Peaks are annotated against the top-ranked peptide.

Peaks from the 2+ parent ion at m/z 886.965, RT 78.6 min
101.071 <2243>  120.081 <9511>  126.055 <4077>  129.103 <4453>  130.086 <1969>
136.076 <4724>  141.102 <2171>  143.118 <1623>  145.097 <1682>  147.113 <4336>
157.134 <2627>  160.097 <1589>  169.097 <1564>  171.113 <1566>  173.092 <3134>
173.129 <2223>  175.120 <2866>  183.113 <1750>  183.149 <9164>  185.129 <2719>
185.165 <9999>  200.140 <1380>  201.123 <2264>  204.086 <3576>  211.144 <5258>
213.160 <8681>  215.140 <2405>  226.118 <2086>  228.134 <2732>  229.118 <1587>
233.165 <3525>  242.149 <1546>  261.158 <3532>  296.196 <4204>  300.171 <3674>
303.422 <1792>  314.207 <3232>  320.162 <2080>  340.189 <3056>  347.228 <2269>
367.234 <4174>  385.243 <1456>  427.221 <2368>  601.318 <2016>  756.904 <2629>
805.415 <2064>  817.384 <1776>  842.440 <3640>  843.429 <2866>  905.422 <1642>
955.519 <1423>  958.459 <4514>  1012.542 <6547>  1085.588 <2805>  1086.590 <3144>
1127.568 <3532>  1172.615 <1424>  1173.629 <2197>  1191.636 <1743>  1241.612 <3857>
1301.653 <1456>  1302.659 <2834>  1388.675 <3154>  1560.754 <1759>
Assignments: y1 147.113 | y3 347.228 | y7 842.440 | y8 955.519 | y9 1012.542 | y10 1127.568 | y11 1241.612 | y12 1388.675 | y14 1560.754 | b2 213.160 | b3 314.207 | b4 385.243 | y1-18 129.103 | y1-17 130.086 | b3-18 296.196 | b4-18 367.234 | a2 185.165 | int. TAF 320.162 | imm F 120.081
Top candidate: VITAFNDGLNH(ox)LDSLK
How sure: leaning
Neutral mass: 1771.915 Da

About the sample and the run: The study covers Homo sapiens and Mus musculus. Digestion: trypsin. Peptide fragmentation: HCD.